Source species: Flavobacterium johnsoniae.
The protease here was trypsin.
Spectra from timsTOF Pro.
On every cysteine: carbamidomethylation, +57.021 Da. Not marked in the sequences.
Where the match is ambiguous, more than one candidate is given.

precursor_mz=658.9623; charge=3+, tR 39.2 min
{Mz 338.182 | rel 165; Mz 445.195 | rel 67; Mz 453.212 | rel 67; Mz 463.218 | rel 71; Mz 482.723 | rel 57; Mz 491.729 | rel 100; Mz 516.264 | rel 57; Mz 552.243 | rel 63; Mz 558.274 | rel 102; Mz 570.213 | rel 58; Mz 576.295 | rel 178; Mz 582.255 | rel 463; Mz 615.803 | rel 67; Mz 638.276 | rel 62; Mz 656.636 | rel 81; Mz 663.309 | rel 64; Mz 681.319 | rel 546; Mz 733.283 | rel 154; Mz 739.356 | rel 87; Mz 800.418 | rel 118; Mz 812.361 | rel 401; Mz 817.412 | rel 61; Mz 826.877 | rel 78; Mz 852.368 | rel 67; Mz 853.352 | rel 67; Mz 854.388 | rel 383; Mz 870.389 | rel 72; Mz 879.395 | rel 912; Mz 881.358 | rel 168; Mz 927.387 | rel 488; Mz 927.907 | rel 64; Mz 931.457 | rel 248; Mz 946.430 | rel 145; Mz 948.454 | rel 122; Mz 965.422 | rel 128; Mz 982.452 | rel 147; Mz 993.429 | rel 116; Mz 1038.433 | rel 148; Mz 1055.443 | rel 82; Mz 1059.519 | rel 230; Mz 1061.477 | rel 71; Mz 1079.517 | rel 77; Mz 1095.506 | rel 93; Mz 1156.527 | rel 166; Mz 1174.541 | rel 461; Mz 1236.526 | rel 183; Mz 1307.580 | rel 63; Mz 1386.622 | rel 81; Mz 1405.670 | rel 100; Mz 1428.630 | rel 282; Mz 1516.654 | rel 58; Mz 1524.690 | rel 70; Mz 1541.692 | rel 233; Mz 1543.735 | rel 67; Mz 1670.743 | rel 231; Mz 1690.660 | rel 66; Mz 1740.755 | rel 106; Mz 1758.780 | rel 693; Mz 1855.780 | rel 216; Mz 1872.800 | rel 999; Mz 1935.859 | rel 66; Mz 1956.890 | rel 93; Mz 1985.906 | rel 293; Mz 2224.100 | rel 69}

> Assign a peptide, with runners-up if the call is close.
1) TDSHEYFLQDYLDSNK: 0.99

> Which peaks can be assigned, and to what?
y4 at 463.218, y8-H2O++ at 482.723, y8++ at 491.729, b9-H2O++ at 552.243, b5 at 570.213, y5 at 576.295, b6 at 733.283, y6 at 739.356, y7 at 854.388, y8-NH3 at 965.422, y8 at 982.452, b8 at 993.429, b10 at 1236.526, y11 at 1405.670, y14-H2O at 1740.755, y14 at 1758.780, y15-H2O at 1855.780

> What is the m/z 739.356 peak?
m/z 739.356 = y6; the last 6 residues (YLDSNK), charge 1+.